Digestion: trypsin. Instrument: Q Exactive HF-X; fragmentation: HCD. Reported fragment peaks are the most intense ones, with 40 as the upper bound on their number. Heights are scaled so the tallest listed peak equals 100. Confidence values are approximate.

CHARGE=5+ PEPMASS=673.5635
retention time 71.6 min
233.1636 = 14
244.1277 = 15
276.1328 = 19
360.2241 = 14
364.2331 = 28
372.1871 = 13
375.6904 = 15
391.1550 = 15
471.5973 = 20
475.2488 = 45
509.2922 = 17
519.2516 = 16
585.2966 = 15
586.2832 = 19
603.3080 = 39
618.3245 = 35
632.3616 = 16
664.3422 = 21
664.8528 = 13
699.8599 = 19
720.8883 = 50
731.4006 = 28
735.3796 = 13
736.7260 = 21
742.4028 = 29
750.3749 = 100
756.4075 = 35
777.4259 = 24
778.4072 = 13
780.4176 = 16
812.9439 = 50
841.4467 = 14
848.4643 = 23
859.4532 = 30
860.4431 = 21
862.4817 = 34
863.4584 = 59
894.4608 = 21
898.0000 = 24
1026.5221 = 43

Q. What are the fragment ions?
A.
360.2241  y(3) +KVN
475.2488  y(4) +D
603.3080  y(5) +Q
750.3749  y(6) +F
375.6904  y(6)^2
863.4584  y(7) +I
1026.5221  y(8) +Y
364.2331  b(3) +ILH
859.4532  b(7)
664.3422  b(11)^2
720.8883  b(12)^2 +I
777.4259  b(13)^2 +I
812.9439  b(14)^2 +A
862.4817  b(15)^2 +V
898.0000  b(16)^2 +A
742.4028  b(20)^3
585.2966  y(5)-18
586.2832  y(5)-17
618.3245  y(10)-18^2
841.4467  b(7)-18
244.1277  internal DK
276.1328  internal FQ
372.1871  internal KEN
519.2516  internal FQDK

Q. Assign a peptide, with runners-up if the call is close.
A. ILHTAWHPKENIIAVATTNNLYIFQDKVN
Confidence: very high, 99%
Lower-ranked matches: none close

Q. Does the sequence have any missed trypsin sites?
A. It contains 2, located after K9 and K27.

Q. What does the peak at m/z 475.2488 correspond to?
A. That peak, m/z 475.2488, is y(4): the last 4 residues (DKVN), charge 1+.

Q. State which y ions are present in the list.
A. y3, y4, y5, y6, y7 and y8.